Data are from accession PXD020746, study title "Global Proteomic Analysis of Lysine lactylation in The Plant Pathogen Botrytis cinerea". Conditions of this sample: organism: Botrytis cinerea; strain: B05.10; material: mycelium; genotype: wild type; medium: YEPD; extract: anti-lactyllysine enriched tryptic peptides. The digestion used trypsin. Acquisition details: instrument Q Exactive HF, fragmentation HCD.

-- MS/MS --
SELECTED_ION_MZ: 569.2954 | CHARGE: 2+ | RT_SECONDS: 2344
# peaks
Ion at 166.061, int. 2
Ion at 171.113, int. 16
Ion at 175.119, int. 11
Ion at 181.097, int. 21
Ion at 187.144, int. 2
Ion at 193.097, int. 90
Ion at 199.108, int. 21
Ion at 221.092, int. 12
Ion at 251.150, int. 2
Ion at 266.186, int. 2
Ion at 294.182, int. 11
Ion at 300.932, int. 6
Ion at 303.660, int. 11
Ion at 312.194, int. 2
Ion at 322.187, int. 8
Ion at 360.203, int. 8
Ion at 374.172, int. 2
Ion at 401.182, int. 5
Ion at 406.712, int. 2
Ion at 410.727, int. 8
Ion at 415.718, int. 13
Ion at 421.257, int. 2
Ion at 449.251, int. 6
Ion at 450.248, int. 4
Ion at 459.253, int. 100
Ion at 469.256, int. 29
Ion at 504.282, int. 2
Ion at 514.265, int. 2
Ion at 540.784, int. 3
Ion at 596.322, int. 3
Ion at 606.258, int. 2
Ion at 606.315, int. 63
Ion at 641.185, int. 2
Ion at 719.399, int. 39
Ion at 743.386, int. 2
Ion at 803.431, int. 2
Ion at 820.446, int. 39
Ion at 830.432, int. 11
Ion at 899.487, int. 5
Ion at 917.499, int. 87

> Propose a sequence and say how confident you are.
GYPTIHFFR (99%)

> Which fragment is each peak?
m/z 171.113: internal PT-CO
m/z 175.119: y1+
m/z 181.097: internal PT-H2O
m/z 193.097: a2+
m/z 199.108: internal PT
m/z 221.092: b2+
m/z 251.150: internal IH
m/z 294.182: internal PTI-H2O
m/z 303.660: y4++
m/z 312.194: internal PTI
m/z 322.187: y2+
m/z 360.203: y5++
m/z 401.182: b4-H2O+
m/z 410.727: y6++
m/z 449.251: internal PTIH
m/z 450.248: y7-H2O++
m/z 459.253: y7++
m/z 469.256: y3+
m/z 514.265: b5-H2O+
m/z 540.784: y8++
m/z 596.322: internal PTIHF
m/z 606.315: y4+
m/z 719.399: y5+
m/z 743.386: internal PTIHFF
m/z 820.446: y6+
m/z 899.487: y7-H2O+
m/z 917.499: y7+